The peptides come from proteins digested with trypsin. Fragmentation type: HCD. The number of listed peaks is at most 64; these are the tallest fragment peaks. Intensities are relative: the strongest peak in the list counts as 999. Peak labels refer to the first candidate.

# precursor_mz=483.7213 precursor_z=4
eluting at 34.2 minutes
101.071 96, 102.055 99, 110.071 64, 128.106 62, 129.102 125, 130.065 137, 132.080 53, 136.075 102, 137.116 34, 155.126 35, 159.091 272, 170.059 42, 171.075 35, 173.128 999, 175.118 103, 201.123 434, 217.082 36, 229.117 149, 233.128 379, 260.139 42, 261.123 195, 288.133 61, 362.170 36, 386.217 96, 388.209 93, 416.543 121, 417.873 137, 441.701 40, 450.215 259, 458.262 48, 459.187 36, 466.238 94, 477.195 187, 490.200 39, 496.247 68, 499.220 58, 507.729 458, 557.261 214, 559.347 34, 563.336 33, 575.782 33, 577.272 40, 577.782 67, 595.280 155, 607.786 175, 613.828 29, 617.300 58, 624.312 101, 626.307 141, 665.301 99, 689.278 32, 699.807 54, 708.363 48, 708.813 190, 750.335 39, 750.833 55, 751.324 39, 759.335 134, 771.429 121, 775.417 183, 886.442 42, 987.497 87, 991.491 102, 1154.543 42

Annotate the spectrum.
175.118,y1
450.215,y7^2
507.729,y8^2
557.261,y9^2
607.786,y10^2
665.301,y11^2
708.813,y12^2
759.335,y13^2
229.117,b2
441.701,y7-17^2
499.220,y8-17^2
699.807,y12-18^2
750.335,y13-18^2
201.123,a2
102.055,imm(E)
110.071,imm(H)
159.091,imm(W)
750.833,y13-18^2 M+1

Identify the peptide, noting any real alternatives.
{"VEWTSDTVDNEHMGRR": "near certain"}

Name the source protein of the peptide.
E3 ubiquitin-protein ligase PPP1R11 (PPP1R11, O60927), residues 41 to 56.

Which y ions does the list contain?
y1, y7, y8, y9, y10, y11, y12 and y13.

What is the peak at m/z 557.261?
The peak at m/z 557.261 is y9^2: the last 9 residues (VDNEHMGRR), charge 2+.